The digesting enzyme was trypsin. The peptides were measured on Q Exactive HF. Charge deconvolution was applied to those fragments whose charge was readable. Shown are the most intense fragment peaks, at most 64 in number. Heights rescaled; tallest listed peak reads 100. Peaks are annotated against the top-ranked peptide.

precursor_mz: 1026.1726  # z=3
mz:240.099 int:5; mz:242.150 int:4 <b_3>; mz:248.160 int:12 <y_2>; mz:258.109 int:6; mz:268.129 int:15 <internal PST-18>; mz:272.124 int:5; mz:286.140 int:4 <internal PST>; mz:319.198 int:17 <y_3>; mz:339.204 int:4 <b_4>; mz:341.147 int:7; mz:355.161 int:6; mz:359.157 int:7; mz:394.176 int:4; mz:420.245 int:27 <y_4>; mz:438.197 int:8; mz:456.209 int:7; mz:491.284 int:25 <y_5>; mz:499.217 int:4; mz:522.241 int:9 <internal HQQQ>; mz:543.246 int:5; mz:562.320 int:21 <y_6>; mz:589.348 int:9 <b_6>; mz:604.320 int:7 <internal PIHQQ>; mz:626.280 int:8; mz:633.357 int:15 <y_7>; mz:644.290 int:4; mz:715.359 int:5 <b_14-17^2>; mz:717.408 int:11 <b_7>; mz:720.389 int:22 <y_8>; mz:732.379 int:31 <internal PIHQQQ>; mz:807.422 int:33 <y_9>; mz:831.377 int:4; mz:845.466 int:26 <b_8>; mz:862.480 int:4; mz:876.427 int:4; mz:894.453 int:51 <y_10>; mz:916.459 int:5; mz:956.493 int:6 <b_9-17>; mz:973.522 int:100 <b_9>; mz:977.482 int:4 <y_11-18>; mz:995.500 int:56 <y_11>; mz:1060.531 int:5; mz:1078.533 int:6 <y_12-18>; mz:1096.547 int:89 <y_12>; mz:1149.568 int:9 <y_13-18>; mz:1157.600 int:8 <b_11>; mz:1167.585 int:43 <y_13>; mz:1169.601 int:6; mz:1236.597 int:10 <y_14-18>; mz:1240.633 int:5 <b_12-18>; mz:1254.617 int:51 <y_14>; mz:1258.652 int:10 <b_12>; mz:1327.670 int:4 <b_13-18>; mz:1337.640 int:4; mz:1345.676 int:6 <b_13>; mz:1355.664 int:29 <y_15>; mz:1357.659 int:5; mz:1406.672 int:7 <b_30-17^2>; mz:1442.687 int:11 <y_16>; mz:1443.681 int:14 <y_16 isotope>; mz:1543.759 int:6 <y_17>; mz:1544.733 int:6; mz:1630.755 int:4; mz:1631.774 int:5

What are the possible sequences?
{"GALPIHQQQPSTSTSTSTSATTSSSAAATATK": 0.99}

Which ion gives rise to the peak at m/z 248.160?
The ion y_2 accounts for m/z 248.160: the last 2 residues (TK), charge 1+.

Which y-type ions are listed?
y2, y3, y4, y5, y6, y7, y8, y9, y10, y11, y12, y13, y14, y15, y16 and y17.

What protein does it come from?
Uncharacterized protein (BJF96_g4070, A0AA44WJM2), residues 89 to 120 (shared; other genes: 1).

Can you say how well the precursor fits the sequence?
Calc. m/z 1026.1725, error +0.1 ppm.